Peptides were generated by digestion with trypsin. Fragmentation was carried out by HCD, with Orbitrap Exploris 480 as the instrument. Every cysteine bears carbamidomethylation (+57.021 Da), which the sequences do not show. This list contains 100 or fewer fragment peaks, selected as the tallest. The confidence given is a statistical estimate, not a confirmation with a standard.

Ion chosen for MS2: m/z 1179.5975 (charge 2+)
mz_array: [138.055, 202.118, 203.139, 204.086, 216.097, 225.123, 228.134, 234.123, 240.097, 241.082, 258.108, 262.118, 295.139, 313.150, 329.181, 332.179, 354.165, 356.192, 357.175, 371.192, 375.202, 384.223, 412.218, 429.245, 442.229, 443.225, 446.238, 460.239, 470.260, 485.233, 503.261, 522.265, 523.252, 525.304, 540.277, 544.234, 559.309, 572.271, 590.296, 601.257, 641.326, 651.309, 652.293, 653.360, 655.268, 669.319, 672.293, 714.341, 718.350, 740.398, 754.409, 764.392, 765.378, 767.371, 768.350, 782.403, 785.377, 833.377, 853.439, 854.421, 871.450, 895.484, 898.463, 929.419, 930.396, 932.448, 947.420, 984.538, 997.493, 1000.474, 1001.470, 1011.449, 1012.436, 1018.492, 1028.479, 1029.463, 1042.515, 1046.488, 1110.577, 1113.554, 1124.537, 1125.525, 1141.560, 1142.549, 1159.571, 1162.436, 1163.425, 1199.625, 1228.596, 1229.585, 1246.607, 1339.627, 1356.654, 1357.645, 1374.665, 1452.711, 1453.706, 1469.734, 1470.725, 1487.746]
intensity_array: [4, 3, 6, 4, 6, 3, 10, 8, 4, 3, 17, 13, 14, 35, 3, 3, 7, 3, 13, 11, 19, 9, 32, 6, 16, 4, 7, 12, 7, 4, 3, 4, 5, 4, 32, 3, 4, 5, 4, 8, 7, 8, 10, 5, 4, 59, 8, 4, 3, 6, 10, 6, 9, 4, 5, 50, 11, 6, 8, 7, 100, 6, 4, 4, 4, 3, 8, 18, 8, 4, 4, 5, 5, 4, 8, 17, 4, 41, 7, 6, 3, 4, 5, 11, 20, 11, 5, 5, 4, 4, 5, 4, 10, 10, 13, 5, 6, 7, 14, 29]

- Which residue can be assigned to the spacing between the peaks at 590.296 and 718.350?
  Taking the difference yields 128.054, in agreement with glutamine (Q), residue mass 128.059.

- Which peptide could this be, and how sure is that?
  1) NFLAGSQDNVISQIPSQVQELA (prob. 99%)

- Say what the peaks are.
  {"y2": 203.139, "SQ internal": 216.097, "QV internal": 228.134, "a2": 234.123, "QE-H2O internal": 240.097, "QE internal": 258.108, "b2": 262.118, "PSQ-H2O internal": 295.139, "PSQ internal": 313.150, "ISQ internal": 329.181, "y3": 332.179, "QVQ internal": 356.192, "VQE internal": 357.175, "QEL internal": 371.192, "b3": 375.202, "PSQV internal": 412.218, "y4-H2O": 442.229, "SQVQ internal": 443.225, "b4": 446.238, "y4": 460.239, "VQEL internal": 470.260, "QVQE internal": 485.233, "b5": 503.261, "PSQVQ internal": 540.277, "y5": 559.309, "b6": 590.296, "PSQVQE internal": 669.319, "b7": 718.350, "b8": 833.377, "y8-H2O": 853.439, "y8-NH3": 854.421, "y8": 871.450, "b9-NH3": 930.396, "b9": 947.420, "y9": 984.538, "a10": 1018.492, "b10-H2O": 1028.479, "b10-NH3": 1029.463, "b10": 1046.488, "b11-H2O": 1141.560, "b11-NH3": 1142.549, "b11": 1159.571, "y11": 1199.625, "b12-H2O": 1228.596, "b12-NH3": 1229.585, "b12": 1246.607, "b13-H2O": 1356.654, "b13-NH3": 1357.645, "b13": 1374.665, "b14-H2O": 1469.734, "b14-NH3": 1470.725, "b14": 1487.746}

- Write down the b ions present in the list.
  b2, b3, b4, b5, b6, b7, b8, b9, b10, b11, b12, b13 and b14.

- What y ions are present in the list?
  y2, y3, y4, y5, y8, y9 and y11.

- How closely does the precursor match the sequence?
  The calculated m/z comes out at 1179.6004, for an error of -2.5 ppm.

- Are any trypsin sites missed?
  Zero missed sites.